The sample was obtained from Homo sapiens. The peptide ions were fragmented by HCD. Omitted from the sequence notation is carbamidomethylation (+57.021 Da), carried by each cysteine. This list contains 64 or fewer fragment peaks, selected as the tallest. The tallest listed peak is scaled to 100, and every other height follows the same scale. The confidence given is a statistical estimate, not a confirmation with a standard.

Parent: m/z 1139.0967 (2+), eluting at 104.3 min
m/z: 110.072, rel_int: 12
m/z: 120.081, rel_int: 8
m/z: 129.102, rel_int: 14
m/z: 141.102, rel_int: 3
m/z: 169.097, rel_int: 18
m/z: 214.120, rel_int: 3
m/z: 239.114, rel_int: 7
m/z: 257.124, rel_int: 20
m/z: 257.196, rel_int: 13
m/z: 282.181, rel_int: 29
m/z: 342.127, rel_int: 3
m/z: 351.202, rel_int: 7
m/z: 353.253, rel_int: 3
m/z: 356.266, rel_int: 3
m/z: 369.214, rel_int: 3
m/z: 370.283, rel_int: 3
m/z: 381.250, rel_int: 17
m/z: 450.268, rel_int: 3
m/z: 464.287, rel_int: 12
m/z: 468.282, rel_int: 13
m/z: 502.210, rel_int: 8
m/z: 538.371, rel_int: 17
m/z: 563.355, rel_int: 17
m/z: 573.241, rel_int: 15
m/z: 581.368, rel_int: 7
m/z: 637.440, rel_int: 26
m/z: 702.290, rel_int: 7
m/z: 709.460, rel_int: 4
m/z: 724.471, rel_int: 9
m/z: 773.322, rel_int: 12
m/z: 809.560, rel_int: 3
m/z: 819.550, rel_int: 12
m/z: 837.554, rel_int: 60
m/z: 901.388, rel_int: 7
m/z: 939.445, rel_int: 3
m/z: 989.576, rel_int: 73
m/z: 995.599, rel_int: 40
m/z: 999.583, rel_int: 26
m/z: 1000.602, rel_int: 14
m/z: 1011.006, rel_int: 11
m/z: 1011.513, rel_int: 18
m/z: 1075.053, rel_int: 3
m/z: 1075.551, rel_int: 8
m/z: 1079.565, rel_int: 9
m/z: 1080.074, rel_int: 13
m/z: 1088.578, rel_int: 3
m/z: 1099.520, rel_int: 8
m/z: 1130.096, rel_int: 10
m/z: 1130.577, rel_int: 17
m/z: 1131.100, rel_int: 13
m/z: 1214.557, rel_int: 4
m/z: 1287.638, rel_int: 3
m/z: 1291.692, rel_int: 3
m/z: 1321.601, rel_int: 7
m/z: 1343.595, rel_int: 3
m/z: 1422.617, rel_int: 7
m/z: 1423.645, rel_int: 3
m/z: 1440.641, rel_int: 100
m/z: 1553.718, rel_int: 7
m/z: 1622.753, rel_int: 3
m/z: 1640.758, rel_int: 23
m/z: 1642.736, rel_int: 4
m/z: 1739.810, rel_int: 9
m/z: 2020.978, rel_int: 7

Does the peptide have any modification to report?
No.

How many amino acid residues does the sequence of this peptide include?
It has 22 residues.

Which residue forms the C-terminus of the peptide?
Threonine, i.e. T.

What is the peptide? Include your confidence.
KKPALVSIPEDVVQAEAGGMHT (near certain)

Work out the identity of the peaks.
1440.641 [y14], 837.554 [b8], 282.181 [int PAL], 637.440 [b6], 1640.758 [y16], 257.124 [y2], 1011.513 [y20 2+ M+1], 169.097 [int PA], 381.250 [int PALV], 538.371 [b5], 1130.577 [p-NH3 2+], 573.241 [y6], 1080.074 [b21 2+ M+1], 468.282 [int PALVS], 257.196 [b2], 773.322 [y8], 819.550 [b8-H2O], 110.072 [imm. H], 1011.006 [y20 2+], 1130.096 [p-H2O 2+], 724.471 [b7], 1739.810 [y17], 1079.565 [b21 2+], 1099.520 [y11], 502.210 [y5], 581.368 [int PALVSI], 1553.718 [y15], 239.114 [y2-H2O], 901.388 [y9], 702.290 [y7], 1422.617 [y14-H2O], 2020.978 [y20], 1214.557 [y12], 809.560 [a8], 1622.753 [y16-H2O], 1343.595 [y13], 342.127 [int PED], 141.102 [int PA-CO], 1075.053 [y21 2+]

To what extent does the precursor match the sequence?
The calculated m/z is 1139.0990, so the error is -2.0 ppm.

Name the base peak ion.
m/z 1440.641 is identified as y14, representing the last 14 residues (PEDVVQAEAGGMHT), charge 1+.